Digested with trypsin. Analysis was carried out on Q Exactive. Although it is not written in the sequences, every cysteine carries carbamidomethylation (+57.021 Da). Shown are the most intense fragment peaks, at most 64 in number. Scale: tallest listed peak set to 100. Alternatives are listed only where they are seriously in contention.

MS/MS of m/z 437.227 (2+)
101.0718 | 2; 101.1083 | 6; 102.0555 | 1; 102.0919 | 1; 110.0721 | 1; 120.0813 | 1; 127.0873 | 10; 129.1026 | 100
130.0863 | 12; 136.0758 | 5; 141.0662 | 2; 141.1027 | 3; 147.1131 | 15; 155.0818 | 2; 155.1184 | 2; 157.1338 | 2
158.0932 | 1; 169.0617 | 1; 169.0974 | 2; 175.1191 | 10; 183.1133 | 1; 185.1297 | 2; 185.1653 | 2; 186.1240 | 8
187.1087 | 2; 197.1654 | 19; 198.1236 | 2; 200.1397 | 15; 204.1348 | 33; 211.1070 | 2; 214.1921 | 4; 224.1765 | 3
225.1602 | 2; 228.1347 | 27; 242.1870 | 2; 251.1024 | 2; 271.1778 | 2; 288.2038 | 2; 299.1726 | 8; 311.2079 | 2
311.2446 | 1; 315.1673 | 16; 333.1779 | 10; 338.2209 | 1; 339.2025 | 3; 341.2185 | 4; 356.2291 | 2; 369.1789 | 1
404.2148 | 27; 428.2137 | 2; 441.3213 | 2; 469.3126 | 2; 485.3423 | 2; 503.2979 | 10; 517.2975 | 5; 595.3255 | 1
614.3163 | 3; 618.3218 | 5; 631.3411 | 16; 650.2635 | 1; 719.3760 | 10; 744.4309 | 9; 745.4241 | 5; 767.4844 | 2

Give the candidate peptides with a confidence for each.
GPTDSQIR (0.98)

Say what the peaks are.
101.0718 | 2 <immonium Q>; 101.1083 | 6 <none>; 102.0555 | 1 <none>; 102.0919 | 1 <none>; 110.0721 | 1 <none>; 120.0813 | 1 <none>; 127.0873 | 10 <a2>; 129.1026 | 100 <none>
130.0863 | 12 <none>; 136.0758 | 5 <none>; 141.0662 | 2 <none>; 141.1027 | 3 <none>; 147.1131 | 15 <none>; 155.0818 | 2 <b2>; 155.1184 | 2 <none>; 157.1338 | 2 <none>
158.0932 | 1 <y1-NH3>; 169.0617 | 1 <none>; 169.0974 | 2 <none>; 175.1191 | 10 <y1>; 183.1133 | 1 <none>; 185.1297 | 2 <none>; 185.1653 | 2 <none>; 186.1240 | 8 <none>
187.1087 | 2 <none>; 197.1654 | 19 <none>; 198.1236 | 2 <none>; 200.1397 | 15 <none>; 204.1348 | 33 <none>; 211.1070 | 2 <none>; 214.1921 | 4 <none>; 224.1765 | 3 <none>
225.1602 | 2 <none>; 228.1347 | 27 <a3>; 242.1870 | 2 <none>; 251.1024 | 2 <none>; 271.1778 | 2 <y2-NH3>; 288.2038 | 2 <y2>; 299.1726 | 8 <none>; 311.2079 | 2 <none>
311.2446 | 1 <none>; 315.1673 | 16 <none>; 333.1779 | 10 <none>; 338.2209 | 1 <none>; 339.2025 | 3 <none>; 341.2185 | 4 <none>; 356.2291 | 2 <none>; 369.1789 | 1 <none>
404.2148 | 27 <none>; 428.2137 | 2 <none>; 441.3213 | 2 <none>; 469.3126 | 2 <none>; 485.3423 | 2 <none>; 503.2979 | 10 <y4>; 517.2975 | 5 <none>; 595.3255 | 1 <none>
614.3163 | 3 <none>; 618.3218 | 5 <y5>; 631.3411 | 16 <none>; 650.2635 | 1 <none>; 719.3760 | 10 <y6>; 744.4309 | 9 <none>; 745.4241 | 5 <none>; 767.4844 | 2 <none>
Probable second peptide in the scan: KINIAEGK (2+, m/z 436.77): 147.1131 (y1); 204.1348 (y2); 242.1870 (b2); 333.1779 (y3); 356.2291 (b3); 404.2148 (y4); 469.3126 (b4); 517.2975 (y5); 631.3411 (y6); 744.4309 (y7)